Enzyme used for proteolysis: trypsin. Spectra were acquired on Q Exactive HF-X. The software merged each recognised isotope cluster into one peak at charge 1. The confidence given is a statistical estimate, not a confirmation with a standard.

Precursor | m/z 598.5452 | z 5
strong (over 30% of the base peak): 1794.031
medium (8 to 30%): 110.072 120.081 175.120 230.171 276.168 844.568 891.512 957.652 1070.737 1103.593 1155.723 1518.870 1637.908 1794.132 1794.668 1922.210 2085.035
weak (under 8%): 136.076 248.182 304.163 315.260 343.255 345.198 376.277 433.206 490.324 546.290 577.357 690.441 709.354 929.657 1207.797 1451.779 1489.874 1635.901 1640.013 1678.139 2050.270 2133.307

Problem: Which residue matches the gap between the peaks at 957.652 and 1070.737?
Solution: A difference of 113.085 is observed; it matches leucine or isoleucine (L/I), residue mass 113.084.

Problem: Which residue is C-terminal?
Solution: Arginine [R].

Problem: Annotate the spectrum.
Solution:
m/z 175.120: y1 +R
m/z 304.163: y2 +E
m/z 433.206: y3 +E
m/z 546.290: y4 +L
m/z 709.354: y5 +Y
m/z 844.568: b4
m/z 957.652: b5 +I
m/z 1070.737: b6 +L
m/z 1207.797: b7 +H
m/z 1678.139: b9 +LK(tmt)
m/z 1922.210: b11 +ED
m/z 2050.270: b12 +Q
m/z 2133.307: b13-18
m/z 929.657: a5
m/z 110.072: immonium H
m/z 136.076: immonium Y
m/z 230.171: whole tag

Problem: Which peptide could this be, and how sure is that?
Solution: (tmt)-GTK(tmt)VILHLK(tmt)EDQTEYLEER (high)

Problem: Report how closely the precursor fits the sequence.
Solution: -0.1 ppm, based on a calculated m/z of 598.5453.

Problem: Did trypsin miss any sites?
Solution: 2, after K3 and K9.

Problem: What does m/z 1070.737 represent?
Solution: What appears at m/z 1070.737 is b6, namely the first 6 residues (GTKVIL), charge 1+.